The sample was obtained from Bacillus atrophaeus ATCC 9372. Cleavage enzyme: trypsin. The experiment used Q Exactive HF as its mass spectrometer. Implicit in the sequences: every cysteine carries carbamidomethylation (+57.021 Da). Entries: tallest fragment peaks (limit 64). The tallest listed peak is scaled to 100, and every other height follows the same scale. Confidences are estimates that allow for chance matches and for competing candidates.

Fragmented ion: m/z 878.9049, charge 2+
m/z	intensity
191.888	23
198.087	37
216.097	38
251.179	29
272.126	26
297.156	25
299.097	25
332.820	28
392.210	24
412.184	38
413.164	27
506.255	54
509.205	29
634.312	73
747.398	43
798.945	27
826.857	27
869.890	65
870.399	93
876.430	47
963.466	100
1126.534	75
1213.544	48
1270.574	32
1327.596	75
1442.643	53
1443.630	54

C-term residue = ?
K = lysine.

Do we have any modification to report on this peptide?
None to report.

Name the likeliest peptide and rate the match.
QSVDGGSYSEIQNSSAK
Reliability: 99%

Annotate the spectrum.
ion	m/z
y9	963.466
p-NH3++	870.399
y10	1126.534
y13	1327.596
y6	634.312
p-H2O++	869.890
y5	506.255
y14	1442.643
y11	1213.544
y8	876.430
y7	747.398
b2	216.097
b4-H2O	412.184
b2-H2O	198.087
y12	1270.574
b4-NH3	413.164
b3-H2O	297.156
y4	392.210

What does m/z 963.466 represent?
m/z: 963.466 | Ion: y9 | Description: the last 9 residues (SEIQNSSAK), charge 1+

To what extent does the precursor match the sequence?
Calculated m/z: 878.9028; error: +2.3 ppm.

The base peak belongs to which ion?
Peak m/z 963.466 -> y9: the last 9 residues (SEIQNSSAK), charge 1+.